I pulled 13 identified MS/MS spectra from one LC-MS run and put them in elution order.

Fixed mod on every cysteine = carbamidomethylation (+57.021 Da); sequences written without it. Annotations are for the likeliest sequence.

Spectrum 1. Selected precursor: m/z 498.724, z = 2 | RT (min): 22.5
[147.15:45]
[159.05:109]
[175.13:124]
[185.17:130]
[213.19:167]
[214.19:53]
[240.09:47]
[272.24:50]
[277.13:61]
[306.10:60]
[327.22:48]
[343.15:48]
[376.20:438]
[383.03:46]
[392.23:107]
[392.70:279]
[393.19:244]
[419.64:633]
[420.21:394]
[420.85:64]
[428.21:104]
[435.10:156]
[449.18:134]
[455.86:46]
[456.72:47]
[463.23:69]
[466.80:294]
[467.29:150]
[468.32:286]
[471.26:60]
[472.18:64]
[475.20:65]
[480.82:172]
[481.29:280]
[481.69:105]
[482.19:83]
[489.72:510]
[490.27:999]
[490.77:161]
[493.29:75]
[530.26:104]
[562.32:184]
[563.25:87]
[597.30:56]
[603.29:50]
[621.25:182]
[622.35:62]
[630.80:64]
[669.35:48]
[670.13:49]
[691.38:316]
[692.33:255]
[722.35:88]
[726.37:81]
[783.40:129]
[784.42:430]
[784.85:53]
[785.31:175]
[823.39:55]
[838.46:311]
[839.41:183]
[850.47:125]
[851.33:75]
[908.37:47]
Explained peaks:
y1	147.15
b3	306.10
y3	376.20
y6²⁺	419.64
b4	435.10
precursor-H2O²⁺	489.72
y4	562.32
y4 13C	563.25
b5-H2O	603.29
b5	621.25
b5 13C	622.35
y5	691.38
b6	722.35
y6	838.46
y6 13C	839.41
b7	850.47
b7 13C	851.33
Candidate peptides:
  SAM(+15.99)EWTQK, probability 99%
Intensity explained: 34%

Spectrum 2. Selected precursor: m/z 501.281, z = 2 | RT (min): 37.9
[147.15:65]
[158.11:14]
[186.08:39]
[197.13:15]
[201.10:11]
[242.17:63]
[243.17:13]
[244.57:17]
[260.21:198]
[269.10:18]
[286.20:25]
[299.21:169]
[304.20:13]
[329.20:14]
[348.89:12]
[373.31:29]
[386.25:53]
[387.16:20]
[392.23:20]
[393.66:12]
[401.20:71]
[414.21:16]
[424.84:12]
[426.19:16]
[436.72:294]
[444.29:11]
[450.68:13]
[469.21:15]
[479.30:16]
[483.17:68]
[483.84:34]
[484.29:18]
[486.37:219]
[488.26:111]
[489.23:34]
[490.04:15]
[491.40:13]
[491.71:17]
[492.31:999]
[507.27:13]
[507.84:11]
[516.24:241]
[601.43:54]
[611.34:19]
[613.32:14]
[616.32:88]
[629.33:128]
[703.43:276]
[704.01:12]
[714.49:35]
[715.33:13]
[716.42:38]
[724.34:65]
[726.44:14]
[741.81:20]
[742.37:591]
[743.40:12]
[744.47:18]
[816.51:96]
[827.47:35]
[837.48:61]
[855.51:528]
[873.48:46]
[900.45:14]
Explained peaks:
y1	147.15
y2-H2O	242.17
y2	260.21
b2	286.20
b3	401.20
y7²⁺	436.72
y4	486.37
a4	488.26
precursor-H2O²⁺	492.31
b4	516.24
y5	601.43
b5	629.33
a6	714.49
y6	716.42
b6-H2O	724.34
b6	742.37
b6 13C	743.40
a7	827.47
b7-H2O	837.48
b7	855.51
Candidate peptides:
  ERDDLILK, probability 99%
Intensity explained: 73%

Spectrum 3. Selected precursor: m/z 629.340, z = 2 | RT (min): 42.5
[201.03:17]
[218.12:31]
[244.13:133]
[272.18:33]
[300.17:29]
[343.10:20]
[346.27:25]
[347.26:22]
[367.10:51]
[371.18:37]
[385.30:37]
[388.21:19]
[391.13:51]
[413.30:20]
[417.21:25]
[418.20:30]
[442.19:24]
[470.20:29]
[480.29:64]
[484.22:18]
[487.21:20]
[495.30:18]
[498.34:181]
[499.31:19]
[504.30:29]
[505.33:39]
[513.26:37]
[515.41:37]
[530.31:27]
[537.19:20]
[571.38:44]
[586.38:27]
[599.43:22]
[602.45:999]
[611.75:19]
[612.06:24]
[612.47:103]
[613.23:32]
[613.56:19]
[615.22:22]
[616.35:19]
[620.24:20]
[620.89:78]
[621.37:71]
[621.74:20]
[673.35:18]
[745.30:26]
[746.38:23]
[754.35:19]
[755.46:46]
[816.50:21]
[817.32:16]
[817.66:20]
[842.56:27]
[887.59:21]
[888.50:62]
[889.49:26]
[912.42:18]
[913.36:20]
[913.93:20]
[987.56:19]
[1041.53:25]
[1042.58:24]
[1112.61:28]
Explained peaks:
y2	218.12
a3	244.13
b3	272.18
a4	343.10
y3	346.27
b4	371.18
y4	417.21
b5	442.19
y5-NH3	487.21
b6-H2O	495.30
y5	504.30
b6	513.26
y6-NH3	615.22
y8	816.50
y9	887.59
Candidate peptides:
  AEAVAALQSAQAK, probability 99%
Intensity explained: 16%

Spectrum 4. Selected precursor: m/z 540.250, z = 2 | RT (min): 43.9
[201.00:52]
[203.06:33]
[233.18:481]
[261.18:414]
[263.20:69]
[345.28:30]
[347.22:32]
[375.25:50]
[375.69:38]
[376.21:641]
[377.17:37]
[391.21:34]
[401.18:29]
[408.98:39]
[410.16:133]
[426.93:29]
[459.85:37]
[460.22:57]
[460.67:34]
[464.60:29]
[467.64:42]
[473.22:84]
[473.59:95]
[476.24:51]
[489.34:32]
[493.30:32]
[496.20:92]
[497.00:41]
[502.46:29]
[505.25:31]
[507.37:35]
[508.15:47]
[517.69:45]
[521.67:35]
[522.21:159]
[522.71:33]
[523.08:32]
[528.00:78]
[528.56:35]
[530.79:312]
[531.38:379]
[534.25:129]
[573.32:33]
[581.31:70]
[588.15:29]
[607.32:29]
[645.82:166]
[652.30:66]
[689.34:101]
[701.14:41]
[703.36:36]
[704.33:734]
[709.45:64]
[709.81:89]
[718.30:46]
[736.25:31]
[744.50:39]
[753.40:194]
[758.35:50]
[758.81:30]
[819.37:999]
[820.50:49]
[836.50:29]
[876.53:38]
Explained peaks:
a2	233.18
b2	261.18
b3	376.21
b3 13C	377.17
y3	391.21
y7²⁺	410.16
b4	473.22
precursor-H2O²⁺	531.38
y5	607.32
b6	689.34
y6	704.33
b7-H2O	758.35
y7	819.37
y7 13C	820.50
Candidate peptides:
  FLDPSESER, probability 95%
Intensity explained: 59%

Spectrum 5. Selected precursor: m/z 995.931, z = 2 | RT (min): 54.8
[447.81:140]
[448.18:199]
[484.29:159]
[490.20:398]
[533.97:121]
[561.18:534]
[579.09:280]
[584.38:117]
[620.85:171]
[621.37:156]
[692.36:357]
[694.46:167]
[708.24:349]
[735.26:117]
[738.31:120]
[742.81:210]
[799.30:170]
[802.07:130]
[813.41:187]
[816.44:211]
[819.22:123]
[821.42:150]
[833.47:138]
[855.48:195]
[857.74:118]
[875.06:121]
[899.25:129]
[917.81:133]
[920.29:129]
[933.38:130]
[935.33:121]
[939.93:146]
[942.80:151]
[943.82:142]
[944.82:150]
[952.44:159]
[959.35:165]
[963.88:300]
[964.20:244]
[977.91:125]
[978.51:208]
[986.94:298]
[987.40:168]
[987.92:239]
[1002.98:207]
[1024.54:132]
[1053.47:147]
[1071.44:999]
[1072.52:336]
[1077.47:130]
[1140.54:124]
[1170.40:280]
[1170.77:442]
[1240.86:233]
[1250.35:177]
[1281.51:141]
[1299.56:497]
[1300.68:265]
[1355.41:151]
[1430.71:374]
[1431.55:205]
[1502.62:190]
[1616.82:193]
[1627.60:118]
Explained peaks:
b5	490.20
b6	561.18
y5	584.38
b7	692.36
y6-H2O	694.46
y7	813.41
b8	821.42
b9	920.29
precursor-H2O²⁺	986.94
y9-H2O	1053.47
y9	1071.44
y9 13C	1072.52
y10	1170.77
y11	1299.56
y11 13C	1300.68
y12	1430.71
y12 13C	1431.55
y14	1616.82
b15-H2O	1627.60
Candidate peptides:
  (+42.01)-ASSSDAMEVEETQTHAQK, probability 99%
Intensity explained: 43%

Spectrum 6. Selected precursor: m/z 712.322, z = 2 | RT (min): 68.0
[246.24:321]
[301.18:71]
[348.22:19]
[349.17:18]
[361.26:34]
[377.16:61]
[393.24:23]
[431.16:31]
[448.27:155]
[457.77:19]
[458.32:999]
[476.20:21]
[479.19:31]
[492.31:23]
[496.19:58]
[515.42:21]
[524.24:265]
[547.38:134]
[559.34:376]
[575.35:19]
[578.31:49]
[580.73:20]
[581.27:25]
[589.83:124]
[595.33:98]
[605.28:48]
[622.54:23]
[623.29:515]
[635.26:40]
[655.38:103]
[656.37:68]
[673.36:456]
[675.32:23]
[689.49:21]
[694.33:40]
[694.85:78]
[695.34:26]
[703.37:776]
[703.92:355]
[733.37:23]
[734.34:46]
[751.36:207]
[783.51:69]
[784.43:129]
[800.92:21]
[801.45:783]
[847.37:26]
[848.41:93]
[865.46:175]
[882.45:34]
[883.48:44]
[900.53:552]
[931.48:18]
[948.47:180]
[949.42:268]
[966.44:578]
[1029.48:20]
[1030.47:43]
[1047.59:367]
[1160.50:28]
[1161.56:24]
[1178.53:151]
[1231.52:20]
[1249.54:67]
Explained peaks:
y2	246.24
y3	361.26
b4	377.16
y4	458.32
a5	496.19
b5	524.24
y5	559.34
y10²⁺	589.83
a6	595.33
b6-H2O	605.28
b6	623.29
y6-H2O or y11²⁺	655.38
y6	673.36
precursor-H2O²⁺	703.37
b7-H2O	733.37
b7-NH3	734.34
b7	751.36
y7-H2O	783.51
y7-NH3	784.43
y7	801.45
b8-H2O	847.37
b8-NH3	848.41
b8	865.46
y8-H2O	882.45
y8-NH3	883.48
y8	900.53
b9-H2O	948.47
b9-NH3	949.42
b9	966.44
y9-H2O	1029.48
y9-NH3	1030.47
y9	1047.59
b11-H2O	1160.50
b11 or y10	1178.53
b12-H2O	1231.52
b12	1249.54
Candidate peptides:
  GGMMFVQNTPDAR, probability 99%
Intensity explained: 85%

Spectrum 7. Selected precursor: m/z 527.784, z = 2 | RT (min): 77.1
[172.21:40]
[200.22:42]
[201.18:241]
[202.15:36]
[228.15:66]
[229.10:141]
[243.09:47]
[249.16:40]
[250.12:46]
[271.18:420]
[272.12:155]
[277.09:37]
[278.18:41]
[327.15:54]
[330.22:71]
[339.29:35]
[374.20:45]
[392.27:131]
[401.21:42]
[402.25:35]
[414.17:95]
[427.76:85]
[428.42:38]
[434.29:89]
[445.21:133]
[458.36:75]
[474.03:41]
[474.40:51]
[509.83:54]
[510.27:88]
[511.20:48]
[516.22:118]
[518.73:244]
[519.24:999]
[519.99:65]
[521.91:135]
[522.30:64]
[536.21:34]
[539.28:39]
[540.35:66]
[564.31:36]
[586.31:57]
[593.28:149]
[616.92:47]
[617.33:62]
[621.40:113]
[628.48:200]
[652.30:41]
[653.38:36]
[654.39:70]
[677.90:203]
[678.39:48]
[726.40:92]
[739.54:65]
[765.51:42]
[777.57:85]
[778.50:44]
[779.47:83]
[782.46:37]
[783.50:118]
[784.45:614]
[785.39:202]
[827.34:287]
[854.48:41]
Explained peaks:
b2	172.21
a3	243.09
b3	271.18
y3	401.21
b4	434.29
y4	458.36
precursor-H2O²⁺	519.24
y5	621.40
b6	654.39
y6	784.45
y6 13C	785.39
Candidate peptides:
  NGVYYGLLR, probability 99%
Intensity explained: 38%

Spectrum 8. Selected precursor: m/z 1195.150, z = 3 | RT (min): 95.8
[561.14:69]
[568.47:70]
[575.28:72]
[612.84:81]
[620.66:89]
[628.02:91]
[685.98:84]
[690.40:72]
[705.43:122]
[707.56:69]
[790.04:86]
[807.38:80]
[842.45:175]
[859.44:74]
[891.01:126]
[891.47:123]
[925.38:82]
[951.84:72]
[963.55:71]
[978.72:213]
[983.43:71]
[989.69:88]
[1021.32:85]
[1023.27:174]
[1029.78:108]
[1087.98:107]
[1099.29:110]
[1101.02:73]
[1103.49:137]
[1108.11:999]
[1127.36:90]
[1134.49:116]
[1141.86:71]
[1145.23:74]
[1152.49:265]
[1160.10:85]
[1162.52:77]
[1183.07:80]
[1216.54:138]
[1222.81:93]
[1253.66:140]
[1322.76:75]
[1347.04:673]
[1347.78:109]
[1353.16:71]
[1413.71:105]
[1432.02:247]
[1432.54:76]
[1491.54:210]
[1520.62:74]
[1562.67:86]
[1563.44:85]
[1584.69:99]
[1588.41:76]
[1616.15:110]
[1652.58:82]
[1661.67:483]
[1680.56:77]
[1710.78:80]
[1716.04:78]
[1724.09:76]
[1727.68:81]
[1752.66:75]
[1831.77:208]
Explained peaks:
b5	561.14
y5-NH3	575.28
y6	705.43
y12²⁺	707.56
y14²⁺	807.38
y7	842.45
b8	891.47
b18²⁺	1021.32
y19²⁺	1103.49
y29³⁺	1108.11
b10-H2O	1134.49
b10	1152.49
y21²⁺	1216.54
y11	1253.66
y23²⁺	1347.04
y12	1413.71
y25²⁺	1432.02
b13-H2O	1520.62
y27²⁺	1562.67
y29²⁺	1661.67
b15	1752.66
y16	1831.77
Candidate peptides:
  TCPTTCGICTPECVDSMAECPGWAHLGECVK, probability 99%
Intensity explained: 54%

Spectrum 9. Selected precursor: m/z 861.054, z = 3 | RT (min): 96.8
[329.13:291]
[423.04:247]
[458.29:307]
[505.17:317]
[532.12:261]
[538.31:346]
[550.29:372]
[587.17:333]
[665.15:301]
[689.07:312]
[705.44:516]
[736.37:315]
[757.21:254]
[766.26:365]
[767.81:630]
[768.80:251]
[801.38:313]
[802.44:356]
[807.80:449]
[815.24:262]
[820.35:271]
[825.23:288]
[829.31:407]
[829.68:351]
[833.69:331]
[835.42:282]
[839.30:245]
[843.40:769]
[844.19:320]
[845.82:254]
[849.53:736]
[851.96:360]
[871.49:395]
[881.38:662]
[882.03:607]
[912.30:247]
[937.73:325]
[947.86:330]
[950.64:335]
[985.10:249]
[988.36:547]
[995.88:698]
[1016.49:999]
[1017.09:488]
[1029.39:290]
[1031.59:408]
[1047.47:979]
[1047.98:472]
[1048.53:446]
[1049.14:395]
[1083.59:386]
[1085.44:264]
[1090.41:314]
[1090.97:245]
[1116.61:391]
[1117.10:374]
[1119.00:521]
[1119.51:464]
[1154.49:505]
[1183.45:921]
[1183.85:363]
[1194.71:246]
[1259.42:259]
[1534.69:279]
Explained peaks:
b5-H2O	532.12
b5	550.29
b6	665.15
y13²⁺	705.44
y7	736.37
b13²⁺	767.81
b7	825.23
y15²⁺	835.42
y8	849.53
b8	912.30
y9	950.64
y18²⁺	1016.49
y10	1047.47
y20²⁺	1116.61
b20²⁺ or b10-H2O	1154.49
y11	1194.71
b11	1259.42
b13	1534.69
Candidate peptides:
  GEYTVDCSM(+15.99)LSQM(+15.99)PTISFNIAGK, probability 99%
Intensity explained: 31%

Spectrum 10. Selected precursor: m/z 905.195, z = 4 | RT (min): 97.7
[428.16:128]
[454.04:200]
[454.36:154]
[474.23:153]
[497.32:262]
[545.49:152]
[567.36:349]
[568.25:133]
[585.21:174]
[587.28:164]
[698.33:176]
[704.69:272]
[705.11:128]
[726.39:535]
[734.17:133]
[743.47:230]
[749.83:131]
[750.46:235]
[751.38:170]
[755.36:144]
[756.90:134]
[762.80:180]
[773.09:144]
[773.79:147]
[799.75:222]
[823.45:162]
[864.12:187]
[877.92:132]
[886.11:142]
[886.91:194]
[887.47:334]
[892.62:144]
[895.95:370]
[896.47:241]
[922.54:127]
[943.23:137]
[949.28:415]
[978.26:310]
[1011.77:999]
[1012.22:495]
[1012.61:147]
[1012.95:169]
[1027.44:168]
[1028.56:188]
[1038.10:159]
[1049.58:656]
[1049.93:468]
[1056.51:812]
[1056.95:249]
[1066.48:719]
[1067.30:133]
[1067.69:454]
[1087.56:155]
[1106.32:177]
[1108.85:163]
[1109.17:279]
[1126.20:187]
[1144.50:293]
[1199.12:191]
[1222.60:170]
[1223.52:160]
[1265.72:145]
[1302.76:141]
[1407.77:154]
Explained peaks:
b6-H2O	567.36
b6-H2O 13C	568.25
b6	585.21
b8-H2O	755.36
y26³⁺	949.28
y27³⁺	978.26
y28³⁺	1012.22
b20-H2O²⁺	1028.56
y29³⁺	1049.58
y19²⁺ or b30³⁺	1056.51
y30³⁺	1087.56
y20²⁺	1106.32
y22²⁺	1199.12
Candidate peptides:
  SVGDLITSGDIYGEVPENNIITHQIM(+15.99)AKPGTM(+15.99)GK, probability 90%
Intensity explained: 27%

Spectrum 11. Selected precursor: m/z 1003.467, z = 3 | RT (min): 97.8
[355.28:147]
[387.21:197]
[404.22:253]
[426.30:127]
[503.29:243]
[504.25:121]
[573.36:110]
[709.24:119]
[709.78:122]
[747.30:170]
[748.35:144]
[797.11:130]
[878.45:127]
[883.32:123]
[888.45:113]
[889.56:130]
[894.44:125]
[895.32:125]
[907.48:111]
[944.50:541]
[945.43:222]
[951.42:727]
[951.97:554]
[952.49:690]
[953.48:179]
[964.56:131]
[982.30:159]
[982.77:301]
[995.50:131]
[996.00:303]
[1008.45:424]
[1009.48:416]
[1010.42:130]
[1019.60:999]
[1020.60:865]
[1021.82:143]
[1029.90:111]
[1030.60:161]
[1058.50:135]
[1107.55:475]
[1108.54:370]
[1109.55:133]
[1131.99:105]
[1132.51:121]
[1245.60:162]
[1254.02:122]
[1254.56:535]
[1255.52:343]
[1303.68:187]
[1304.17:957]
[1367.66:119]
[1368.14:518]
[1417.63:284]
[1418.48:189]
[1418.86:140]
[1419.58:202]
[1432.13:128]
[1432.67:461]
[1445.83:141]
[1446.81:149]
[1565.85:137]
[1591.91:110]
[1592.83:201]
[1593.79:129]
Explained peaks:
y3-NH3	387.21
y3	404.22
y4	503.29
y6	747.30
b9-H2O	888.45
y7	894.44
y8	951.42
y17²⁺	995.50
y9	1008.45
b10	1019.60
b19²⁺	1029.90
b20²⁺	1058.50
y10	1107.55
y10 13C	1108.54
b21²⁺	1131.99
b12	1245.60
b23²⁺ or y22-H2O²⁺	1254.02
y11	1254.56
y11 13C	1255.52
y12	1417.63
y12 13C	1418.48
b26²⁺	1432.13
b15	1591.91
Candidate peptides:
  ELLAGVHDALPEQAFYM(+15.99)VGGM(+15.99)DEVQEK, probability 90%
Intensity explained: 39%

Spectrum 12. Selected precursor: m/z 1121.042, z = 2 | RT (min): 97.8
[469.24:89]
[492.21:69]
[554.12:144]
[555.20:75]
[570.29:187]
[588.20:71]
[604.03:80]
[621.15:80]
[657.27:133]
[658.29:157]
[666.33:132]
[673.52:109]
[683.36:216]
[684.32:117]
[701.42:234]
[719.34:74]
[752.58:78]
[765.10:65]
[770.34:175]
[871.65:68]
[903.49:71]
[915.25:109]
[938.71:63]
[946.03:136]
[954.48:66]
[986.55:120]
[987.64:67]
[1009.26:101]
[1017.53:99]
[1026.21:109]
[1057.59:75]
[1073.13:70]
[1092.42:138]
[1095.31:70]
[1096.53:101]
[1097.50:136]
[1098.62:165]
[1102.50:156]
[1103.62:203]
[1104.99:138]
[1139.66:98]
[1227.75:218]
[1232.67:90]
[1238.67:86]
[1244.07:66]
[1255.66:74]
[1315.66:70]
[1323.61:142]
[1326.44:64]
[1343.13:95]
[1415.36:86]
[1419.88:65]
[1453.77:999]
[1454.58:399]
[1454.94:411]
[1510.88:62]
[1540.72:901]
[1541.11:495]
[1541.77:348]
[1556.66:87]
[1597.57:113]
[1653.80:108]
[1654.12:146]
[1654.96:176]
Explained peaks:
b5-H2O	570.29
b5	588.20
a6	673.52
b6-H2O	683.36
b6	701.42
b7-H2O	770.34
y8	871.65
y9 or a9	986.55
y11	1227.75
b11-NH3	1238.67
b11	1255.66
y13	1453.77
y13 13C	1454.58
y14	1540.72
y15	1654.12
y15 13C	1654.96
Candidate peptides:
  ESNQEISPELQDLNELASPK, probability 90%
Intensity explained: 42%

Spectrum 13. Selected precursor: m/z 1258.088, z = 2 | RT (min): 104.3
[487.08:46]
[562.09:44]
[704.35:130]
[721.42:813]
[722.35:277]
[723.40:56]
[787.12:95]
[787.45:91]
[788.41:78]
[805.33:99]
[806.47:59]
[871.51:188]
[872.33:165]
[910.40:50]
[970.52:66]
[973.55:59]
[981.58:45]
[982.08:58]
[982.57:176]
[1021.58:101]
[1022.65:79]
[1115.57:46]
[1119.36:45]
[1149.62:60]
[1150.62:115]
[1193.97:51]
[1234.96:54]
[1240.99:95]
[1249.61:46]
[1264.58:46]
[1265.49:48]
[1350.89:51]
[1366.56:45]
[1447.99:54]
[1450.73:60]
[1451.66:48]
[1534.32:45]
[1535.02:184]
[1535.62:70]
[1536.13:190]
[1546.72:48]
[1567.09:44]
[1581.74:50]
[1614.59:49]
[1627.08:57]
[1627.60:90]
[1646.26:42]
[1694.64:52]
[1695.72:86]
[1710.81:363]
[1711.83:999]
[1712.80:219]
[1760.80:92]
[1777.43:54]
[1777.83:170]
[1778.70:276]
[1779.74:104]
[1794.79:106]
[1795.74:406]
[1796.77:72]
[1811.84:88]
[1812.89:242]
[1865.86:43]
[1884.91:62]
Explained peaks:
b4-NH3	487.08
b6	704.35
y6	721.42
y6 13C	722.35
b7-H2O	787.45
b7	805.33
b7 13C	806.47
y9	1021.58
y9 13C	1022.65
y10	1149.62
y11	1264.58
b11	1366.56
y12	1450.73
y12 13C	1451.66
b13	1581.74
b14	1695.72
y14	1710.81
b15-NH3	1777.83
b15	1794.79
y15	1811.84
y16-NH3	1865.86
Candidate peptides:
  QDFLEATPYWDQSNVPVNTYK, probability 99%
Intensity explained: 36%

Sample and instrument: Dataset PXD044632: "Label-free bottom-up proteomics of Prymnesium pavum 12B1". Source species: Prymnesium parvum. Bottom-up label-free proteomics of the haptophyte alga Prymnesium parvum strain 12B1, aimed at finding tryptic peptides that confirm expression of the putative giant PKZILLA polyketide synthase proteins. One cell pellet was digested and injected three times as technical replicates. Recorded for this sample: strain: 12B1; material: lyophilized cell pellet; extract: tryptic peptides (urea/SDS lysate). For digestion, trypsin was used. Fragment spectra were generated by CID and measured on Orbitrap Fusion. Fragment masses are of low resolution, good to about 0.5 m/z.